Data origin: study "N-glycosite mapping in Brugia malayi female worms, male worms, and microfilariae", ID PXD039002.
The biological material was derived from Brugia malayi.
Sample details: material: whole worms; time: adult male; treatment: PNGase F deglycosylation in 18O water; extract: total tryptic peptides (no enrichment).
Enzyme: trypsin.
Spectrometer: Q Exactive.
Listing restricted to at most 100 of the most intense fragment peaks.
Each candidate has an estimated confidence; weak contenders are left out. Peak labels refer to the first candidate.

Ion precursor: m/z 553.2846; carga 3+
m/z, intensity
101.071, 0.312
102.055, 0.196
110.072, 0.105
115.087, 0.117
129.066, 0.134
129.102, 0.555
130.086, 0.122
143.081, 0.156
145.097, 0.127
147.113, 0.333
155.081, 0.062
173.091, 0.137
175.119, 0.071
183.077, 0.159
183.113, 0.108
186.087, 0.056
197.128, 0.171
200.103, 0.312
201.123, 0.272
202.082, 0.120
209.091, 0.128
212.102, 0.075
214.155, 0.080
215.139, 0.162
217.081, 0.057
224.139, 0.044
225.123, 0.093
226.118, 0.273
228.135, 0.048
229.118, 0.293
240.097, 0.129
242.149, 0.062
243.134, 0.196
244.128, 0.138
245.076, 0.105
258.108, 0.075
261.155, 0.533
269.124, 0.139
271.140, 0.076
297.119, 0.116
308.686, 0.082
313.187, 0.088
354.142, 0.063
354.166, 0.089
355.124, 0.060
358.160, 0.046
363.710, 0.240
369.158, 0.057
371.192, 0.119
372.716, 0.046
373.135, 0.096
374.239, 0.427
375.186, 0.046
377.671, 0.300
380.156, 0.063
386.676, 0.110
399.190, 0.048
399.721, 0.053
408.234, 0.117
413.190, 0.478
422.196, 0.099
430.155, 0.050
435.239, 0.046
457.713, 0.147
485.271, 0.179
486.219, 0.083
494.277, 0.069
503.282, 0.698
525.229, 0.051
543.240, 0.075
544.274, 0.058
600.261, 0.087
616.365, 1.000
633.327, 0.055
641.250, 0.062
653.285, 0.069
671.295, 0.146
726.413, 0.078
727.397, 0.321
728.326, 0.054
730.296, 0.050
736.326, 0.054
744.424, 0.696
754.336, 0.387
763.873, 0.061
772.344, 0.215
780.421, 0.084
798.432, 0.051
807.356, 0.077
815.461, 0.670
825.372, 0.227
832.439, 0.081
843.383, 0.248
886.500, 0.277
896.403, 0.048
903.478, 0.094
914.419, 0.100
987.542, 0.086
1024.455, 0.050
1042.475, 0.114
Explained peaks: imm. Q = 101.07 | imm. E = 102.06 | int(AA-CO) = 115.09 | int(GA) = 129.07 | y1-H2O = 129.10 | y1-NH3 = 130.09 | int(AA) = 143.08 | int(AT-CO) = 145.10 | y1 = 147.11 | int(AT-H2O) = 155.08 | int(AT) = 173.09 | int(QG) = 186.09 | int(AQ) = 200.10 | a2 = 201.12 | int(QI-CO) = 214.16 | int(IE-CO) = 215.14 | int(DE-CO) = 217.08 | int(IE-H2O) = 225.12 | int(IN) = 228.14 | b2 = 229.12 | int(EQ-H2O) = 240.10 | int(QI) = 242.15 | int(IE) = 243.13 | y2-NH3 = 244.13 | int(DE) = 245.08 | int(EQ) = 258.11 | y2 = 261.16 | int(AAQ) = 271.14 | y5++ = 308.69 | int(AQI) = 313.19 | int(DEQ-H2O) = 355.12 | b3 = 358.16 | y6-H2O++ = 363.71 | int(QIE) = 371.19 | y6++ = 372.72 | int(DEQ) = 373.14 | y3 = 374.24 | y7-NH3++ = 399.72 | y7++ = 408.23 | int(DEQG) = 430.16 | y8-NH3++ = 435.24 | y4-H2O = 485.27 | b4 = 486.22 | y9++ = 494.28 | y4 = 503.28 | b5-H2O = 525.23 | b5 = 543.24 | b6 = 600.26 | y5 = 616.37 | b7-H2O = 653.29 | b7 = 671.30 | y6-H2O = 726.41 | y6-NH3 = 727.40 | y6 = 744.42 | b8-H2O = 754.34 | y15-H2O++ = 763.87 | b8 = 772.34 | y7-NH3 = 798.43 | y7 = 815.46 | b9-H2O = 825.37 | b9 = 843.38 | y8 = 886.50 | b10-H2O = 896.40 | b10 = 914.42 | y9 = 987.54 | b11 = 1042.48
Potential peptides:
- LDEQGGATAAQIEINK, 0.50
- LDEQGGATAAQIELNK, 0.50